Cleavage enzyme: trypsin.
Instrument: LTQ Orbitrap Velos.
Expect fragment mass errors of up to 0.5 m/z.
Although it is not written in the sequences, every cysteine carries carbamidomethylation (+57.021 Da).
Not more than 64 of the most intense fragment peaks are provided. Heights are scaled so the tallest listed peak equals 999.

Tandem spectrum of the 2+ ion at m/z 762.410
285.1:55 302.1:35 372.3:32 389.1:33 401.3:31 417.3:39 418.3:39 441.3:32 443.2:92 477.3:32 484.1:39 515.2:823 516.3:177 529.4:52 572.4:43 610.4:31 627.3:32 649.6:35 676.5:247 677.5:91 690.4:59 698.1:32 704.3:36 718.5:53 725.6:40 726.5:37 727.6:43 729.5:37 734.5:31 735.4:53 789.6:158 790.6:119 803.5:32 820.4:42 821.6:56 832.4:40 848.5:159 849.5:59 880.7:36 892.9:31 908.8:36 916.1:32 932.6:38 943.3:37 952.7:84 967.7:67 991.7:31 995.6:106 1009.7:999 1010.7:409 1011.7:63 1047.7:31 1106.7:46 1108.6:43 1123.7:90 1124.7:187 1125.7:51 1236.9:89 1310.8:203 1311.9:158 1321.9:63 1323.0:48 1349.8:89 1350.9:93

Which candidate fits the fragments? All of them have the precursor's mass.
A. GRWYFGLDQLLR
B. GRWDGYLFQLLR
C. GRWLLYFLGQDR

Answer B: GRWDGYLFQLLR. Matched b and y ions: 9 for A, 16 for B and 8 for C.

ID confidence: 99%
Fragment matches: a3 = 372.3 | y3 = 401.3 | b4 = 515.2 | b4 isotope = 516.3 | y4 = 529.4 | b5 = 572.4 | y5 = 676.5 | y5 isotope = 677.5 | b6-NH3 = 718.5 | b6 = 735.4 | y6 = 789.6 | b7 = 848.5 | b7 isotope = 849.5 | y7 = 952.7 | y8-H2O = 991.7 | b8 = 995.6 | y8 = 1009.7 | y8 isotope = 1010.7 | b9 = 1123.7 | y9 = 1124.7 | y9 isotope = 1125.7 | b10 = 1236.9 | y10 = 1310.8 | y10 isotope = 1311.9 | b11 = 1349.8 | b11 isotope = 1350.9